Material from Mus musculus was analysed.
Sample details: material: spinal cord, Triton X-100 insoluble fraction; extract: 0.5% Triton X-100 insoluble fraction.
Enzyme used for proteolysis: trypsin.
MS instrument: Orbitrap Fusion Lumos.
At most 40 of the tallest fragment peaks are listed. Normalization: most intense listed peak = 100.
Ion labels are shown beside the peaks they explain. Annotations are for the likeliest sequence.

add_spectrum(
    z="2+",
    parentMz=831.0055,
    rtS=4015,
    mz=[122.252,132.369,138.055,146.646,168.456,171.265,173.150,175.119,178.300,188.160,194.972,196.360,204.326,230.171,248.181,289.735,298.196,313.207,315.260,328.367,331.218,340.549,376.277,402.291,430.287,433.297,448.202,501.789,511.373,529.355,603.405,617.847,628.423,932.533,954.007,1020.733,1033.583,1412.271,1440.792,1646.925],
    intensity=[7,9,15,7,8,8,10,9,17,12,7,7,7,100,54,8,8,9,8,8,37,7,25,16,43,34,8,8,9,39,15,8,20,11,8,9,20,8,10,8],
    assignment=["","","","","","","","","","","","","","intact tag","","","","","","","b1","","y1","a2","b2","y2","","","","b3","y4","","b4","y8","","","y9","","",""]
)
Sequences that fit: {"[TMT6plex]-TVVVTGANSGIGK[TMT6plex]": 0.99}
Calculated mass: 1659.9925 Da | Precursor mass error: +2.4 ppm | Explained intensity: 55% | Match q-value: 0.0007 | Protein match: Dehydrogenase/reductase SDR family member 13 (Dhrs13, Q5SS80) | Residues: 38-50 | Protein's organism: Mus musculus | Observed mass: 1659.996 Da | Order not shown by the fragments: G6-S9, G10-I11